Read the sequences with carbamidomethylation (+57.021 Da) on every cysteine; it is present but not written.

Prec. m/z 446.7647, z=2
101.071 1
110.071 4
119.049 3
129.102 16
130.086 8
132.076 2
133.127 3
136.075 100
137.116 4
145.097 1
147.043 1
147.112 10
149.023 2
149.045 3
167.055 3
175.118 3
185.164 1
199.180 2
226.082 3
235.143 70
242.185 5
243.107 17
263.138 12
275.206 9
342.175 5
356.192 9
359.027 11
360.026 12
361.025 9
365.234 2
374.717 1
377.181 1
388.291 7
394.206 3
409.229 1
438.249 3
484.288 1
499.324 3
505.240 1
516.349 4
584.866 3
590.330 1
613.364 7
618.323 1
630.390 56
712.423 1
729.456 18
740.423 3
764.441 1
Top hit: YVNQLKK (0.99)
Elemental formula: C41H69N11O11
Protein's organism: Homo sapiens
Observed mass: 891.515 Da
Residues whose order the peaks leave open: none
What each peak is:
101.071 → immonium Q
129.102 → y1-H2O+
130.086 → y1-NH3+
136.075 → immonium Y
147.112 → y1+
235.143 → a2+
242.185 → internal LK
243.107 → internal NQ
263.138 → b2+
275.206 → y2+
342.175 → internal VNQ
356.192 → internal NQL
365.234 → y6++
377.181 → b3+
388.291 → y3+
438.249 → p-NH3++
484.288 → internal NQLK
499.324 → y4-NH3+
505.240 → b4+
516.349 → y4+
590.330 → a5+
613.364 → y5-NH3+
618.323 → b5+
630.390 → y5+
729.456 → y6+

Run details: Taxon: Homo sapiens. The sample: extract: whole proteome; method: triplex SILAC (light/medium/heavy), basic reversed-phase fractionation, Q Exactive; silac mix: light lenalidomide 1 uM, medium lenalidomide 10 uM, heavy DMSO; fraction: 21. Proteins were digested with trypsin. Fragmentation = HCD.